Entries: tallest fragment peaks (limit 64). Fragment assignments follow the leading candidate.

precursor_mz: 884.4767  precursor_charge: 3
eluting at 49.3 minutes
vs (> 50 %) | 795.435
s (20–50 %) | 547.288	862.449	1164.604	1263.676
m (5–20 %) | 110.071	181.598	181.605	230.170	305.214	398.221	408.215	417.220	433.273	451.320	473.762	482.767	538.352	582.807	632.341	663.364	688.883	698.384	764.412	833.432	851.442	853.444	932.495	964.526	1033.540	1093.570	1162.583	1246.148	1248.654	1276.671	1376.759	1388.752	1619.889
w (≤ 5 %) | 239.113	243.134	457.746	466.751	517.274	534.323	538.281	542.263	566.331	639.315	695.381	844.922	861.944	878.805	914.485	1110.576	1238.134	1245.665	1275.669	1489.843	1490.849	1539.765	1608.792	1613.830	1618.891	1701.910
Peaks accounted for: 110.071 immonium H, 239.113 internal TH, 243.134 internal LE, 305.214 whole tag, 398.221 y4++, 433.273 b1, 451.320 y1, 457.746 y5-H2O++, 466.751 y5++, 517.274 y6++, 534.323 b2, 538.352 y2, 663.364 b3, 698.384 y3, 764.412 b4, 795.435 y4, 833.432 b5-H2O, 851.442 b5, 878.805 p-NH3+++, 914.485 y5-H2O, 932.495 y5, 964.526 b6, 1033.540 y6, 1093.570 b7, 1162.583 y7, 1164.604 b8, 1245.665 b9-H2O, 1263.676 b9, 1275.669 y8, 1376.759 b10, 1388.752 y9, 1489.843 b11, 1490.849 b11 M+1, 1618.891 b12, 1619.889 b12 M+1, 1701.910 b13-H2O
Proposed peptide: (+304.21)-QTETSLEAVLLETHPC(+57.02)SK(+304.21) - 0.99
Chemical formula: C102[13C]14H193N25[15N]4O38S
Monoisotopic mass: 2650.4133 Da
Error: -1.9 ppm
Cleavages seen: 17 of 17
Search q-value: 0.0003
From protein: Proteasome assembly chaperone 1 (Psmg1, Q9JK23)
Neutral mass: 2650.408 Da
Residues whose order the peaks leave open: none

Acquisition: The sample was sourced from Mus musculus. Sample details: multiplex: pooled TMTpro-16plex channels of mixed experimental conditions. Protease used: trypsin. Recorded with HCD fragmentation (instrument: Orbitrap Eclipse).